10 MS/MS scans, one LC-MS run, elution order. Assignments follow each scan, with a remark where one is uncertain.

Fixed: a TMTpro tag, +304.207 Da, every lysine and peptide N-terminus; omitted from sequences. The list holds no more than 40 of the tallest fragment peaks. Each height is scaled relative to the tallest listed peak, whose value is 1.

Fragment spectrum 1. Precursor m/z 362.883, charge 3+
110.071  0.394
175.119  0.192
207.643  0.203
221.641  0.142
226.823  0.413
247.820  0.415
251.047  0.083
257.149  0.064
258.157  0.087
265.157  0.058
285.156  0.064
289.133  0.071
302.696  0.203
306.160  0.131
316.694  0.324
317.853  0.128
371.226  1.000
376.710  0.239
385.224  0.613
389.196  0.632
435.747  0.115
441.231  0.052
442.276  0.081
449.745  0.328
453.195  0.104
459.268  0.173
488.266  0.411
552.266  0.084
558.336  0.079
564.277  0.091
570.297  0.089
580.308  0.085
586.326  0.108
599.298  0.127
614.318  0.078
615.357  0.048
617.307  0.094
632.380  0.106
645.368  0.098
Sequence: HSVGQVR
Reliability: 50%
Peak identities:
110.071  0.394 <immonium H>
175.119  0.192 <y(1)>
207.643  0.203 <n/a>
221.641  0.142 <b(1)^2+>
226.823  0.413 <n/a>
247.820  0.415 <n/a>
251.047  0.083 <n/a>
257.149  0.064 <n/a>
258.157  0.087 <n/a>
265.157  0.058 <b(2)^2+>
285.156  0.064 <int(VGQ)>
289.133  0.071 <n/a>
302.696  0.203 <n/a>
306.160  0.131 <n/a>
316.694  0.324 <n/a>
317.853  0.128 <n/a>
371.226  1.000 <n/a>
376.710  0.239 <n/a>
385.224  0.613 <y(3)-NH3>
389.196  0.632 <n/a>
435.747  0.115 <n/a>
441.231  0.052 <n/a>
442.276  0.081 <b(1)>
449.745  0.328 <n/a>
453.195  0.104 <n/a>
459.268  0.173 <y(4)>
488.266  0.411 <n/a>
552.266  0.084 <n/a>
558.336  0.079 <y(5)>
564.277  0.091 <n/a>
570.297  0.089 <n/a>
580.308  0.085 <n/a>
586.326  0.108 <n/a>
599.298  0.127 <n/a>
614.318  0.078 <n/a>
615.357  0.048 <n/a>
617.307  0.094 <n/a>
632.380  0.106 <n/a>
645.368  0.098 <y(6)>

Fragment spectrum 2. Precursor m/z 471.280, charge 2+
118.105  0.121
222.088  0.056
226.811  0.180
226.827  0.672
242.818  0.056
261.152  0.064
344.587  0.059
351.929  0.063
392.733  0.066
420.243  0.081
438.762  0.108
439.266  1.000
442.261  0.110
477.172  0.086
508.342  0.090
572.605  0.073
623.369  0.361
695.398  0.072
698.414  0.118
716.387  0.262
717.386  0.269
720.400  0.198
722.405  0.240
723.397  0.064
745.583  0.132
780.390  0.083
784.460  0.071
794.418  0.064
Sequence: no peptide assigned

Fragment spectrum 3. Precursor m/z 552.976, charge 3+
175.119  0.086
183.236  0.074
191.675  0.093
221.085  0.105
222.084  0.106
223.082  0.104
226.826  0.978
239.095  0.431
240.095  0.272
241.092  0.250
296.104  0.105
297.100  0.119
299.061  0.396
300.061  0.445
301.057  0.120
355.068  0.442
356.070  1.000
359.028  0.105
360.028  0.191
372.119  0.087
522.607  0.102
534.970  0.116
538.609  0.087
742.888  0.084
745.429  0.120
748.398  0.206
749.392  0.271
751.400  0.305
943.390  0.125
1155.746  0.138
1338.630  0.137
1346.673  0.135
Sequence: unknown

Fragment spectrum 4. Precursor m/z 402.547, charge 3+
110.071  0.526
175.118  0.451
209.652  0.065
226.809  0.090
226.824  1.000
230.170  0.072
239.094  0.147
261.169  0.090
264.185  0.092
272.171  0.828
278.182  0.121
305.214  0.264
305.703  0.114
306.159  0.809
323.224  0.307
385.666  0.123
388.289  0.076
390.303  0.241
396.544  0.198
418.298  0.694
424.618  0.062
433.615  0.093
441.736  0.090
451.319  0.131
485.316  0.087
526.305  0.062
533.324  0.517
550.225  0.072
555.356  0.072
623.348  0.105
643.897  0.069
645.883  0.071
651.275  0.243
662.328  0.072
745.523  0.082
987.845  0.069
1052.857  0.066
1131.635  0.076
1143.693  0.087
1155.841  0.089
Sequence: LHTEDMR
Reliability: 65%
Peak identities:
110.071  0.526 <immonium H>
175.118  0.451 <y(1)>
209.652  0.065 <n/a>
226.809  0.090 <n/a>
226.824  1.000 <n/a>
230.170  0.072 <n/a>
239.094  0.147 <n/a>
261.169  0.090 <n/a>
264.185  0.092 <n/a>
272.171  0.828 <n/a>
278.182  0.121 <b(2)^2+>
305.214  0.264 <intact tag>
305.703  0.114 <n/a>
306.159  0.809 <y(2)>
323.224  0.307 <n/a>
385.666  0.123 <y(6)-H2O^2+>
388.289  0.076 <n/a>
390.303  0.241 <a(1)>
396.544  0.198 <p-H2O^3+>
418.298  0.694 <b(1)>
424.618  0.062 <n/a>
433.615  0.093 <n/a>
441.736  0.090 <b(5)-H2O^2+>
451.319  0.131 <n/a>
485.316  0.087 <n/a>
526.305  0.062 <n/a>
533.324  0.517 <n/a>
550.225  0.072 <y(4)>
555.356  0.072 <b(2)>
623.348  0.105 <n/a>
643.897  0.069 <n/a>
645.883  0.071 <n/a>
651.275  0.243 <y(5)>
662.328  0.072 <n/a>
745.523  0.082 <n/a>
987.845  0.069 <n/a>
1052.857  0.066 <n/a>
1131.635  0.076 <n/a>
1143.693  0.087 <n/a>
1155.841  0.089 <n/a>

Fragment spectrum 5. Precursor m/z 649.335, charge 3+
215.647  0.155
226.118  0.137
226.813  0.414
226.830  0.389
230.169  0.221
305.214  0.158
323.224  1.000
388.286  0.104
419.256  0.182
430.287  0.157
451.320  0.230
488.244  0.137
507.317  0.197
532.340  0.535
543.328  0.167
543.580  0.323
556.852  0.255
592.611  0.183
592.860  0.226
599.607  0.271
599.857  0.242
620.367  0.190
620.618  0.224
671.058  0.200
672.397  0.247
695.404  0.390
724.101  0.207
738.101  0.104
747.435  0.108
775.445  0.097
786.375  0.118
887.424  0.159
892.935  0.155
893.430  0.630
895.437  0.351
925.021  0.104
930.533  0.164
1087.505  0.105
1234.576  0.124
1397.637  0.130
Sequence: NIYFEATEEDRVR
Reliability: 80%
Peak identities:
215.647  0.155 <y(3)^2+>
226.118  0.137 <n/a>
226.813  0.414 <n/a>
226.830  0.389 <n/a>
230.169  0.221 <n/a>
305.214  0.158 <intact tag>
323.224  1.000 <n/a>
388.286  0.104 <n/a>
419.256  0.182 <b(1)>
430.287  0.157 <y(3)>
451.320  0.230 <n/a>
488.244  0.137 <y(8)^2+>
507.317  0.197 <n/a>
532.340  0.535 <b(2)>
543.328  0.167 <n/a>
543.580  0.323 <n/a>
556.852  0.255 <n/a>
592.611  0.183 <n/a>
592.860  0.226 <n/a>
599.607  0.271 <n/a>
599.857  0.242 <n/a>
620.367  0.190 <n/a>
620.618  0.224 <n/a>
671.058  0.200 <n/a>
672.397  0.247 <n/a>
695.404  0.390 <b(3)>
724.101  0.207 <n/a>
738.101  0.104 <n/a>
747.435  0.108 <n/a>
775.445  0.097 <n/a>
786.375  0.118 <y(6)-NH3>
887.424  0.159 <y(7)-NH3>
892.935  0.155 <n/a>
893.430  0.630 <n/a>
895.437  0.351 <n/a>
925.021  0.104 <n/a>
930.533  0.164 <n/a>
1087.505  0.105 <y(9)-NH3>
1234.576  0.124 <y(10)-NH3>
1397.637  0.130 <y(11)-NH3>

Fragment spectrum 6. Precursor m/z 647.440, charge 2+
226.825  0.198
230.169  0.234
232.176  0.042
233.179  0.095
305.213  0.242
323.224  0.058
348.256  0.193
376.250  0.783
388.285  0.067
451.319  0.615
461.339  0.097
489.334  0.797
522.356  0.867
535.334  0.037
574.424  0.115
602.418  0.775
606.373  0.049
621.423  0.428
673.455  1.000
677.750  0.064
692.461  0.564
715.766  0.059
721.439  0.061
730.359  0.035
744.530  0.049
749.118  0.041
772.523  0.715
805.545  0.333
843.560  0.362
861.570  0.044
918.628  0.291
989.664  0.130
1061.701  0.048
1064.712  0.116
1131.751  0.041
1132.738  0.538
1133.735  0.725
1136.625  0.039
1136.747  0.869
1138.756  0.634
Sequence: ALLAVAK
Reliability: 95%
Molecular formula: C48[13C]14H110N10[15N]4O14 | From protein: ATP synthase subunit delta (atpH, Q6MGM4) | Taxon: Bdellovibrio bacteriovorus
Peak identities:
226.825  0.198 <n/a>
230.169  0.234 <n/a>
232.176  0.042 <n/a>
233.179  0.095 <n/a>
305.213  0.242 <intact tag>
323.224  0.058 <n/a>
348.256  0.193 <a(1)>
376.250  0.783 <b(1)>
388.285  0.067 <n/a>
451.319  0.615 <y(1)>
461.339  0.097 <a(2)>
489.334  0.797 <b(2)>
522.356  0.867 <y(2)>
535.334  0.037 <n/a>
574.424  0.115 <a(3)>
602.418  0.775 <b(3)>
606.373  0.049 <n/a>
621.423  0.428 <y(3)>
673.455  1.000 <b(4)>
677.750  0.064 <n/a>
692.461  0.564 <y(4)>
715.766  0.059 <n/a>
721.439  0.061 <n/a>
730.359  0.035 <n/a>
744.530  0.049 <a(5)>
749.118  0.041 <n/a>
772.523  0.715 <b(5)>
805.545  0.333 <y(5)>
843.560  0.362 <b(6)>
861.570  0.044 <n/a>
918.628  0.291 <y(6)>
989.664  0.130 <n/a>
1061.701  0.048 <n/a>
1064.712  0.116 <n/a>
1131.751  0.041 <n/a>
1132.738  0.538 <n/a>
1133.735  0.725 <n/a>
1136.625  0.039 <n/a>
1136.747  0.869 <n/a>
1138.756  0.634 <n/a>

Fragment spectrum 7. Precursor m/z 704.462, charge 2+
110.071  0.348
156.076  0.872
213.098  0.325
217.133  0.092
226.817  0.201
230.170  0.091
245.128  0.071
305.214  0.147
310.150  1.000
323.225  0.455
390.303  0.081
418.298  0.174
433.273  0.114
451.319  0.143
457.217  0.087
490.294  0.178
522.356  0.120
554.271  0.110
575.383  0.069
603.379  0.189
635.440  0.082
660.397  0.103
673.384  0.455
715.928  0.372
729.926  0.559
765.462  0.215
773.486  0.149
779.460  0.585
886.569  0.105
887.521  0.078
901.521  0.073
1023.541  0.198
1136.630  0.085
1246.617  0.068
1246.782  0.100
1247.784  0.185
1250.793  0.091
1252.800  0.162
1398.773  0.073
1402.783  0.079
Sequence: IQNLLAK
Reliability: 60%
Runners-up: AINGIIAK (prob. 15%)
More than one sequence is compatible with the scan.
Peak identities, taking the likeliest candidate:
110.071  0.348 <n/a>
156.076  0.872 <n/a>
213.098  0.325 <n/a>
217.133  0.092 <n/a>
226.817  0.201 <n/a>
230.170  0.091 <n/a>
245.128  0.071 <n/a>
305.214  0.147 <intact tag>
310.150  1.000 <n/a>
323.225  0.455 <n/a>
390.303  0.081 <a(1)>
418.298  0.174 <b(1)>
433.273  0.114 <n/a>
451.319  0.143 <y(1)>
457.217  0.087 <n/a>
490.294  0.178 <n/a>
522.356  0.120 <y(2)>
554.271  0.110 <n/a>
575.383  0.069 <n/a>
603.379  0.189 <n/a>
635.440  0.082 <y(3)>
660.397  0.103 <b(3)>
673.384  0.455 <n/a>
715.928  0.372 <n/a>
729.926  0.559 <n/a>
765.462  0.215 <n/a>
773.486  0.149 <b(4)>
779.460  0.585 <n/a>
886.569  0.105 <b(5)>
887.521  0.078 <n/a>
901.521  0.073 <n/a>
1023.541  0.198 <n/a>
1136.630  0.085 <n/a>
1246.617  0.068 <n/a>
1246.782  0.100 <n/a>
1247.784  0.185 <n/a>
1250.793  0.091 <n/a>
1252.800  0.162 <n/a>
1398.773  0.073 <n/a>
1402.783  0.079 <n/a>

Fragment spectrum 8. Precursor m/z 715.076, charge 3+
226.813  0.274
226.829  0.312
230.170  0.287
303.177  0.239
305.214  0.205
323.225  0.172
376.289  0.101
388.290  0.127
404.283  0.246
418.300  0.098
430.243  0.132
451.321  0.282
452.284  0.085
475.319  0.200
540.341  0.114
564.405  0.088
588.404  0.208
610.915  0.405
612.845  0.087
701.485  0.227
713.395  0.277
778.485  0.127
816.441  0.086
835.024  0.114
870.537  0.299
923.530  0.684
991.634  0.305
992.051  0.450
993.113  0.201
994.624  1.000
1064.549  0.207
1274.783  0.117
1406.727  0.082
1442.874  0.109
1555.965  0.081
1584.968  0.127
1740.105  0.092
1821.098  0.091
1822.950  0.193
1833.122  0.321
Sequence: KNLDTFSWLPASR
Reliability: 75%
Peak identities:
226.813  0.274 <n/a>
226.829  0.312 <n/a>
230.170  0.287 <n/a>
303.177  0.239 <n/a>
305.214  0.205 <intact tag>
323.225  0.172 <n/a>
376.289  0.101 <n/a>
388.290  0.127 <n/a>
404.283  0.246 <n/a>
418.300  0.098 <n/a>
430.243  0.132 <y(4)>
451.321  0.282 <n/a>
452.284  0.085 <n/a>
475.319  0.200 <n/a>
540.341  0.114 <b(4)^2+>
564.405  0.088 <n/a>
588.404  0.208 <n/a>
610.915  0.405 <n/a>
612.845  0.087 <n/a>
701.485  0.227 <n/a>
713.395  0.277 <n/a>
778.485  0.127 <n/a>
816.441  0.086 <y(7)>
835.024  0.114 <n/a>
870.537  0.299 <n/a>
923.530  0.684 <n/a>
991.634  0.305 <n/a>
992.051  0.450 <n/a>
993.113  0.201 <n/a>
994.624  1.000 <n/a>
1064.549  0.207 <y(9)>
1274.783  0.117 <n/a>
1406.727  0.082 <y(12)>
1442.874  0.109 <n/a>
1555.965  0.081 <n/a>
1584.968  0.127 <n/a>
1740.105  0.092 <n/a>
1821.098  0.091 <n/a>
1822.950  0.193 <n/a>
1833.122  0.321 <n/a>
Likely co-fragmented peptide: VAILSKPLPLAEQR, charge 3, m/z 715.12; its peaks: y(2) 303.177, b(2) 475.319, b(3) 588.404, y(6) 713.395, y(8) 923.530, y(10) 1442.874, y(11) 1555.965

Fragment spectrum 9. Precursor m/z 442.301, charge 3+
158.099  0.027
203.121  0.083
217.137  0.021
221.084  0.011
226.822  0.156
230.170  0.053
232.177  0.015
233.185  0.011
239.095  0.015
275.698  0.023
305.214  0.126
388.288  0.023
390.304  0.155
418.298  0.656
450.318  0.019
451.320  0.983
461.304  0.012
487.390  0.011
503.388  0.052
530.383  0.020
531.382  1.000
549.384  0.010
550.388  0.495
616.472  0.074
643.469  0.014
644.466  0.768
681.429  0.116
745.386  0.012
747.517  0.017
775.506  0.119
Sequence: not identified

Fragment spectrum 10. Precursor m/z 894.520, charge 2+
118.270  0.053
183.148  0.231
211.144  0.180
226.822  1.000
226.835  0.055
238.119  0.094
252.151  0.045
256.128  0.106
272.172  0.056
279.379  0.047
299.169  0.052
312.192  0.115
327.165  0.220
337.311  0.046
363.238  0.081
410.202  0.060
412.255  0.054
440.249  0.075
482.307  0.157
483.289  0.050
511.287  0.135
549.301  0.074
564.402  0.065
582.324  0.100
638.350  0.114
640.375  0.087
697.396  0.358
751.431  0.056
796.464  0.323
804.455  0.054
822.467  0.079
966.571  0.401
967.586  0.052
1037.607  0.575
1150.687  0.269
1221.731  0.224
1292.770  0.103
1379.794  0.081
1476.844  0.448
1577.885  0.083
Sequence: unassigned

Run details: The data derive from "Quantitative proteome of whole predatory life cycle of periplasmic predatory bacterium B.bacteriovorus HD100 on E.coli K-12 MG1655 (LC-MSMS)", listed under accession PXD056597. Sample: Bdellovibrio bacteriovorus HD100. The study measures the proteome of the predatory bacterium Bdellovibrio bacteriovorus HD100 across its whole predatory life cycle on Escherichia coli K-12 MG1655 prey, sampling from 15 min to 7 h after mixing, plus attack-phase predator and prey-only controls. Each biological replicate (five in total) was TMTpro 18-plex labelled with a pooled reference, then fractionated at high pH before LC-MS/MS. Sample details: strain: HD100 and K-12 MG1655; material: cell pellet; genotype: wild type; medium: Ca/HEPES buffer. The digesting enzyme was trypsin. The measurements were made on Orbitrap Fusion Lumos.